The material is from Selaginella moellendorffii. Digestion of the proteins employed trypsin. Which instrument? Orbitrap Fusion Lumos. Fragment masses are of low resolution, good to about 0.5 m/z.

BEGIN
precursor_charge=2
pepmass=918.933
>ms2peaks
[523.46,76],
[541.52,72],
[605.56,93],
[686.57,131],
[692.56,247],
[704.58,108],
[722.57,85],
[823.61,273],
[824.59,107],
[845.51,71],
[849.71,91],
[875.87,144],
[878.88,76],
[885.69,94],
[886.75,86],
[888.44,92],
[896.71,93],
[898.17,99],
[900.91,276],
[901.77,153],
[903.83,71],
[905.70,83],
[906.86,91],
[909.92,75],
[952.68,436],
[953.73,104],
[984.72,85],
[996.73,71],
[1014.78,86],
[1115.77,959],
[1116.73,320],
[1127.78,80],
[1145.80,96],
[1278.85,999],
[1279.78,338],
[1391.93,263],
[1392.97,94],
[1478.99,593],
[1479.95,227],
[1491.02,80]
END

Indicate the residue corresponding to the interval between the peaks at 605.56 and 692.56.
Between the peaks lies a gap of 87.00, matching serine (S), for which the residue mass is 87.03.

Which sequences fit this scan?
  STGISLYYEMSEESLK [near certain]

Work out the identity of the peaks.
605.56 is y5; 692.56 is y6; 823.61 is y7; 952.68 is y8; 1115.77 is y9; 1278.85 is y10; 1391.93 is y11; 1478.99 is y12; 875.87 is y15++; 722.57 is b7; 885.69 is b8; 1014.78 is b9; 1145.80 is b10; 1491.02 is b13; 541.52 is b6-H2O; 704.58 is b7-H2O; 996.73 is b9-H2O; 1127.78 is b10-H2O; 824.59 is y7 isotope; 953.73 is y8 isotope; 1116.73 is y9 isotope; 1279.78 is y10 isotope; 1392.97 is y11 isotope; 1479.95 is y12 isotope

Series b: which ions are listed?
b7, b8, b9, b10 and b13.

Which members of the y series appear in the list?
y5, y6, y7, y8, y9, y10, y11, y12 and y15.